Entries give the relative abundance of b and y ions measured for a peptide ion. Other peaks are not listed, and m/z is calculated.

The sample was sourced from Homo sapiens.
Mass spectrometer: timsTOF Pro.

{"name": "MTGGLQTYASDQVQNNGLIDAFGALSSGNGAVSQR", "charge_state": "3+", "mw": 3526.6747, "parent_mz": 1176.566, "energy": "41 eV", "moz": [390.210, 460.222, 489.278, 573.797, 602.307, 617.337, 675.842, 689.329, 731.379, 788.401, 825.416, 852.392, 875.433, 923.429, 962.465, 1010.461, 1075.549, 1125.488, 1203.608, 1253.547, 1259.618, 1338.652, 1350.676, 1352.615, 1421.713, 1536.740], "rel": [1.000, 0.440, 0.411, 0.383, 0.564, 0.167, 0.311, 0.373, 0.258, 0.550, 0.330, 0.507, 0.292, 0.521, 0.766, 0.225, 0.521, 0.234, 0.344, 0.450, 0.344, 0.431, 0.311, 0.234, 0.397, 0.297], "ann": ["y3", "b5", "y4", "y12++", "y13++", "y6", "y14++", "b7", "y7", "y8", "y17++", "b8", "y9", "b9", "y10", "b10", "y11", "b11", "y13", "b12", "y25++", "y27++", "y14", "b13", "y15", "y16"]}

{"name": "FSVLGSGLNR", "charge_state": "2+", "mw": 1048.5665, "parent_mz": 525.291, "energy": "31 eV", "moz": [334.176, 459.267, 504.282, 603.321, 716.405, 815.473, 902.505], "rel": [0.358, 0.340, 0.177, 0.695, 1.000, 0.500, 0.177], "ann": ["b3", "y4", "b5", "y6", "y7", "y8", "y9"]}

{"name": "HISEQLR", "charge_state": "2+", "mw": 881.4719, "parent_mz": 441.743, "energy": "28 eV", "moz": [251.150, 416.262, 467.225, 545.304, 595.283, 632.336, 708.367, 745.420], "rel": [0.491, 0.479, 0.395, 0.251, 0.473, 0.886, 0.743, 1.000], "ann": ["b2", "y3", "b4", "y4", "b5", "y5", "b6", "y6"]}

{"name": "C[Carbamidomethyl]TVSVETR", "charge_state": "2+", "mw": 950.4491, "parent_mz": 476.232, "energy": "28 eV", "moz": [276.167, 405.209, 504.278, 591.310, 690.378, 791.426], "rel": [0.364, 0.894, 0.901, 1.000, 0.589, 0.305], "ann": ["y2", "y3", "y4", "y5", "y6", "y7"]}